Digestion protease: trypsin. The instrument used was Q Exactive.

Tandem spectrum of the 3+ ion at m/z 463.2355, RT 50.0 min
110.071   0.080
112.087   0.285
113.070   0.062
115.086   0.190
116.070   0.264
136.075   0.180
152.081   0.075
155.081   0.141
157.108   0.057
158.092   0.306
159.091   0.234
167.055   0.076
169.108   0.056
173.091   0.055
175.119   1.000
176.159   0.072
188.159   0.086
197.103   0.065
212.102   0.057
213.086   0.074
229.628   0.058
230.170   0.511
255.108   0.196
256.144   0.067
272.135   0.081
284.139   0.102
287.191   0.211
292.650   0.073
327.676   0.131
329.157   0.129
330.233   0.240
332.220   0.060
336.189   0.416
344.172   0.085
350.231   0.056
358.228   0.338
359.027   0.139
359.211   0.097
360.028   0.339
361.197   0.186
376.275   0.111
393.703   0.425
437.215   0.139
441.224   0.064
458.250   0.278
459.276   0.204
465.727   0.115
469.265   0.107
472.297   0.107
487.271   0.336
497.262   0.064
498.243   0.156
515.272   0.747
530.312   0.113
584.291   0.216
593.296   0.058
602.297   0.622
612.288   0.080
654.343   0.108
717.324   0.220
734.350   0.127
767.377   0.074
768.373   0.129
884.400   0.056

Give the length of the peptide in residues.
It contains 10 residues.

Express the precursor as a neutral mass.
Mass (neutral) 1386.685 Da, computed as (m/z − 1.00728) × 3.

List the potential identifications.
[TMT6plex]-GAEDDRGPWR - confident, 99%

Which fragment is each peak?
175.119 → y1
361.197 → y2
458.250 → y3
229.628 → y3++
515.272 → y4
336.189 → y5++
393.703 → y6++
287.191 → b1
358.228 → b2
487.271 → b3
602.297 → b4
717.324 → b5
437.215 → b6++
465.727 → b7++
157.108 → y1-H2O
158.092 → y1-NH3
344.172 → y2-NH3
441.224 → y3-NH3
497.262 → y4-H2O
498.243 → y4-NH3
654.343 → y5-NH3
327.676 → y5-NH3++
884.400 → y7-NH3
469.265 → b3-H2O
584.291 → b4-H2O
330.233 → a2
459.276 → a3
155.081 → int GP
256.144 → int PW-CO
272.135 → int DR
284.139 → int PW
329.157 → int DRG
112.087 → immonium R-NH3
159.091 → immonium W
230.170 → whole tag